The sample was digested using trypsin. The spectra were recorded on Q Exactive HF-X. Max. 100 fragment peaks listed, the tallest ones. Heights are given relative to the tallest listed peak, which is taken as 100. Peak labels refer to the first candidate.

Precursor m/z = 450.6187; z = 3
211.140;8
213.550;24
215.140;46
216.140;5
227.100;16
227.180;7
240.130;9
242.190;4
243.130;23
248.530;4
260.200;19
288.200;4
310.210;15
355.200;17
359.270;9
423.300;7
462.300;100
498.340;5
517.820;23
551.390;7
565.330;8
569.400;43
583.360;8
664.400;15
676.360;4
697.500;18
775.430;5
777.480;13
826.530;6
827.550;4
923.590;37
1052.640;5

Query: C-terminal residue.
K (lysine).

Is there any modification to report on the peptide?
No reportable modification.

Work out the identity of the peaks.
ion	m/z
y2	260.200
y3	359.270
y5	569.400
y6	697.500
y7	826.530
y8	923.590
y8++	462.300
y9	1052.640
y10++	583.360
y9-H2O++	517.820
int PIV	310.210
int PEK	355.200
int PIVL	423.300
int PEKPIV	664.400

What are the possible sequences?
AILEPEKPIVLK
Confidence: near certain
Competing matches: none close

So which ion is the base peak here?
Identity of m/z 462.300: y8++ - the last 8 residues (PEKPIVLK), charge 2+.

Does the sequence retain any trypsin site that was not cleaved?
No missed sites.

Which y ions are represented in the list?
y2, y3, y5, y6, y7, y8, y9 and y10.

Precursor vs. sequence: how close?
The calculated value is m/z 450.6183, and the resulting error is +0.9 ppm.